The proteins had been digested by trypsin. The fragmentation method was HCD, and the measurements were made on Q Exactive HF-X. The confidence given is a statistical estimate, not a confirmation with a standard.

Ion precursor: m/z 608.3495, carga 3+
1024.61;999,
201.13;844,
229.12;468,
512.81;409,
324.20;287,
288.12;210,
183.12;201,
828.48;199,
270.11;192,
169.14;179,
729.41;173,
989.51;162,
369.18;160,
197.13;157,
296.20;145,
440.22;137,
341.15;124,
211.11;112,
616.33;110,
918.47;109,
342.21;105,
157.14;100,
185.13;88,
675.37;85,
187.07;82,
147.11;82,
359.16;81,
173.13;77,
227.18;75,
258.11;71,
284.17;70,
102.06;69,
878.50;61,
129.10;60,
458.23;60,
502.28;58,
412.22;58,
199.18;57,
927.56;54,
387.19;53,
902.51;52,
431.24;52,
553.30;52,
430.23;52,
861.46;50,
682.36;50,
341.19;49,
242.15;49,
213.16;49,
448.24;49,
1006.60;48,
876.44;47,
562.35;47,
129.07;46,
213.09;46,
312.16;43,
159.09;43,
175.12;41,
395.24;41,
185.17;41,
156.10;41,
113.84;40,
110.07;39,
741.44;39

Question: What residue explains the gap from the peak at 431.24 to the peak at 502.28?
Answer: Peak-to-peak difference 71.04; matches alanine (A), residue mass 71.04.

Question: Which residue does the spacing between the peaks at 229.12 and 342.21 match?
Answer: Difference 113.09, in line with leucine or isoleucine (L/I) (residue mass 113.08).

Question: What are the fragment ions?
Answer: y9 (1024.61) | a2 (201.13) | b2 (229.12) | y9++ (512.81) | b3-H2O (324.20) | int GET (288.12) | y7 (828.48) | int GET-H2O (270.11) | int VP-CO (169.14) | y6 (729.41) | int VP (197.13) | int VPV (296.20) | b2-H2O (211.11) | y5 (616.33) | b3 (342.21) | int LA-CO (157.14) | int LA (185.13) | int GE (187.07) | y1 (147.11) | int AGE (258.11) | y2 (284.17) | a1 (102.06) | y1-H2O (129.10) | y4 (502.28) | y8 (927.56) | int GETV (387.19) | y3 (431.24) | int LAG (242.15) | int VL (213.16) | y10++ (562.35) | int AG (129.07) | int VL-CO (185.17) | imm H (110.07)

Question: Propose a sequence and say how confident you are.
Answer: EVLAGETVPVVLNAFHK
Certainty: 0.99

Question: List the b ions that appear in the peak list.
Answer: b2 and b3.

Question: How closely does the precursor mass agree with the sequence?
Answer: Computed m/z 608.3402, giving +15.2 ppm error.

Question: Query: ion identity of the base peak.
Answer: m/z 1024.61: y9, the last 9 residues (PVVLNAFHK), charge 1+.

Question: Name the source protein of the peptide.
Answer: Glutamate--tRNA ligase (gltX, A0AAW9K4M5, Carnobacterium maltaromaticum), residues 402 to 418.